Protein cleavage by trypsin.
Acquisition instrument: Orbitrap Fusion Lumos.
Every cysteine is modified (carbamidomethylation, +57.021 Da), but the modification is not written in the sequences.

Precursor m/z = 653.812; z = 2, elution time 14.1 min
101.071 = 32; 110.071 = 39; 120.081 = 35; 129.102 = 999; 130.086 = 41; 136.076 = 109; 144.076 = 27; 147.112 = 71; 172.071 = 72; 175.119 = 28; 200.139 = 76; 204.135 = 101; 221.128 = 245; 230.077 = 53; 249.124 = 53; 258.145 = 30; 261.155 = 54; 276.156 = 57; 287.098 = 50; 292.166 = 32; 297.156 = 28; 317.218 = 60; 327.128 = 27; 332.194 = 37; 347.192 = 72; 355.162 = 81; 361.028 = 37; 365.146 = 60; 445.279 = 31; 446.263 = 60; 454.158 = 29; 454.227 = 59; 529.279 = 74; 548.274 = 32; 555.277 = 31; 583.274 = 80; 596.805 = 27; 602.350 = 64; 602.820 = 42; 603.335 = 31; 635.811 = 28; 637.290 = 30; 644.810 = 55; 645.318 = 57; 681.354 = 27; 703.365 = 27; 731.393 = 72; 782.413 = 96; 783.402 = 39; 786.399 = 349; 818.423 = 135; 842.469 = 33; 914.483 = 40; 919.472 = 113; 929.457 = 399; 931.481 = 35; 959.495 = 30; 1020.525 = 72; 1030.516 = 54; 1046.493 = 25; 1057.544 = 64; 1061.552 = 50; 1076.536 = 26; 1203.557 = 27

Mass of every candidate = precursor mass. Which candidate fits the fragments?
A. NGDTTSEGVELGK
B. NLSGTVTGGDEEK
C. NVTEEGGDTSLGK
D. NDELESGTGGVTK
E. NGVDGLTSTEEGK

A
The counts of b and y ions that match are 11 for A, 2 for B, 3 for C, 2 for D and 3 for E.

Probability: 99%
Identified fragments:
129.102: y1-H2O
130.086: y1-NH3
144.076: a2
147.112: y1
172.071: b2
204.135: y2
287.098: b3
317.218: y3
446.263: y4
602.350: y6
644.810: precursor-H2O++
645.318: precursor-H2O++ isotope
731.393: y7
818.423: y8
919.472: y9
1020.525: y10